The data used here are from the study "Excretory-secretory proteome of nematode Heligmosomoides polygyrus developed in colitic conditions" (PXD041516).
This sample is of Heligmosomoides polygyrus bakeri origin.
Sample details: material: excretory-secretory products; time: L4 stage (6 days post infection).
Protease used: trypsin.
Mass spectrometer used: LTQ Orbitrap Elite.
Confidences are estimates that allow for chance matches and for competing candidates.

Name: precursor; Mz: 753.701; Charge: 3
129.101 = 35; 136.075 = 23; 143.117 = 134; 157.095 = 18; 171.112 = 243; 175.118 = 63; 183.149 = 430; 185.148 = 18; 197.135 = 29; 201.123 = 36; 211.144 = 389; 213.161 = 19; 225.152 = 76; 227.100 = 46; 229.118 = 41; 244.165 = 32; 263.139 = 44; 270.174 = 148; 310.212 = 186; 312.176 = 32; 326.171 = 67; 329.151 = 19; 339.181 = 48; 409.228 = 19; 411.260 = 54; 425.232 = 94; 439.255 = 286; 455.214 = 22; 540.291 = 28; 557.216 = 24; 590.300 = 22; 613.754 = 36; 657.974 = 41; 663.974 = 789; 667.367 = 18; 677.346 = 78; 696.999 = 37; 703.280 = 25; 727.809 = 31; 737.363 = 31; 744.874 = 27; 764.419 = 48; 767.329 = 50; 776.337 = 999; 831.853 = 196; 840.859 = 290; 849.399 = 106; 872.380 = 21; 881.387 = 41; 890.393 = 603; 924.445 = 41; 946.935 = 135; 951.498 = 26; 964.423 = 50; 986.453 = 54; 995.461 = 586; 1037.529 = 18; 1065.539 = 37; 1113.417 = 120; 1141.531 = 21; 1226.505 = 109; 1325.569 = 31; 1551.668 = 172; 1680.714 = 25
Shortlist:
1. GLVPIVEPEVLC(mmts)DGDHDLHR (0.99)
Modified residues: methylthio (MMTS) blocking on C12
Formula: C97H155N27O31S2
Intensity explained: 87%
Bond coverage: 16 of 19
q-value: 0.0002
Protein's organism: Heligmosomoides polygyrus
Observed mass: 2258.081 Da
Cleavage: one end was not made by the enzyme
Peak identities:
y13(2+): 776.34
y17(3+): 663.97
y15(2+): 890.39
y17(2+): 995.46
internal PI-CO: 183.15
internal PI: 211.14
y14(2+): 840.86
internal PIVE: 439.26
b2: 171.11
y14-H2O(2+): 831.85
internal LVP: 310.21
y13: 1551.67
y16(2+): 946.94
a2: 143.12
y9: 1113.42
y10: 1226.51
y7: 849.40
y5: 677.35
internal VEP: 326.17
y1: 175.12
y17-H2O(2+): 986.45
y8: 964.42
y13-H2O(2+): 767.33
y5(2+): 339.18
y15-H2O(2+): 881.39
internal VE: 229.12
y18(3+): 697.00
internal VE-CO: 201.12
y10(2+): 613.75
y2: 312.18
y11: 1325.57
y12(2+): 727.81
y4: 540.29
internal PEVLC(mmts)D: 703.28
y14: 1680.71
y9(2+): 557.22
internal VEPE: 455.21
internal LV: 213.16